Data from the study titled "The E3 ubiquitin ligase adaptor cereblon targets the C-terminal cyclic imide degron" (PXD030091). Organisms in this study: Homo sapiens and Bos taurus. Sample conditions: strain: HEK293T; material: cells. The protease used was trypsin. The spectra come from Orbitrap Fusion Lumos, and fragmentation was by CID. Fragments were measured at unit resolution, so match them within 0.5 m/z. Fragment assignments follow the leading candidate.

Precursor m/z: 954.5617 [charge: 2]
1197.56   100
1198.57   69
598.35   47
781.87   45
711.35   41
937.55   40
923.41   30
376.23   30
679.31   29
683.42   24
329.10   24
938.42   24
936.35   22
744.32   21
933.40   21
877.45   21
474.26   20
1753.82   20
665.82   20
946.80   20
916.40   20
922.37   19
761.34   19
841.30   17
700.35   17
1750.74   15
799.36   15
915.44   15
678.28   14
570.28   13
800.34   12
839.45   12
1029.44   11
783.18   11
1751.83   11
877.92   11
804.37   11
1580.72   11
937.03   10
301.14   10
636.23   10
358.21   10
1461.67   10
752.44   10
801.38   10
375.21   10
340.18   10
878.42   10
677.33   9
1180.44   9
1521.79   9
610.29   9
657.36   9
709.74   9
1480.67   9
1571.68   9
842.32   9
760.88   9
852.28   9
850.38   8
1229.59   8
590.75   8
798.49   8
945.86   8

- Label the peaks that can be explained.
  376.23 y1 +K[TMT6plex] | 679.31 y4 +TMA | 915.44 y6 +HV | 1029.44 y7 +N | 1197.56 y9 +PA | 760.88 y12(2+) +PLL | 804.37 y13(2+) +S | 301.14 b1 +[TMT6plex]-A | 598.35 b4 +SPL | 711.35 b5 +L | 1229.59 b10 | 665.82 b11(2+) +T | 1461.67 b12 +M | 358.21 y1-H2O | 570.28 a4 | 683.42 a5 | 1198.57 y9 iso1

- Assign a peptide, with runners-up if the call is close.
    [TMT6plex]-ASPLLPANHVTMAK[TMT6plex], probability 99%

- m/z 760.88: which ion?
  The signal at m/z 760.88 is annotated y12(2+): the last 12 residues (PLLPANHVTMAK), charge 2+.

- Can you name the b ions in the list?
  b1, b4, b5, b10, b11 and b12.